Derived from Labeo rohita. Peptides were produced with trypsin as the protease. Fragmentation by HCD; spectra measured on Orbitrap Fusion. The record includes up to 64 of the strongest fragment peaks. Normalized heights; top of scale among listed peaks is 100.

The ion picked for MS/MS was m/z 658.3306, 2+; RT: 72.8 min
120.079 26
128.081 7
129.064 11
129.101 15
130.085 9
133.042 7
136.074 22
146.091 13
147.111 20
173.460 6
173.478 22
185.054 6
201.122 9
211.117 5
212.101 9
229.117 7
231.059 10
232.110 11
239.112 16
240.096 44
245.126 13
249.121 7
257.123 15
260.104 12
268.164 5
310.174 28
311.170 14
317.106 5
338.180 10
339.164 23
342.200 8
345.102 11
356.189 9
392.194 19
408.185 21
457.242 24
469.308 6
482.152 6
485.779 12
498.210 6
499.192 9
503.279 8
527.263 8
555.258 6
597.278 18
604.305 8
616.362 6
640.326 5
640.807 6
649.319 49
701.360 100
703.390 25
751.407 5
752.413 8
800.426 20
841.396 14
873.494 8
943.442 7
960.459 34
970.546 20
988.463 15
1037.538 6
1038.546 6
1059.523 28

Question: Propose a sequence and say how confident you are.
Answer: QQVC[+57.0215]VPFFYK
P(correct): 99%
Runners-up: n/a

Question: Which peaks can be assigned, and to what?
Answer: [(147.111, "y1"), (310.174, "y2"), (457.242, "y3"), (604.305, "y4"), (701.360, "y5"), (800.426, "y6"), (960.459, "y7"), (1059.523, "y8"), (257.123, "b2"), (356.189, "b3"), (129.101, "y1-H2O"), (130.085, "y1-NH3"), (239.112, "b2-H2O"), (240.096, "b2-NH3"), (338.180, "b3-H2O"), (339.164, "b3-NH3"), (498.210, "b4-H2O"), (499.192, "b4-NH3"), (597.278, "b5-H2O"), (841.396, "b7-H2O"), (988.463, "b8-H2O"), (649.319, "precursor-H2O++"), (232.110, "VC[+57.0215]-CO internal"), (245.126, "PF internal"), (260.104, "VC[+57.0215] internal"), (392.194, "PFF internal"), (555.258, "PFFY internal"), (120.079, "imm(F)"), (133.042, "imm(C(cam))"), (136.074, "imm(Y)")]

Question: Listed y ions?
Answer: y1, y2, y3, y4, y5, y6, y7 and y8.

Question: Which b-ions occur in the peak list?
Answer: b2 and b3.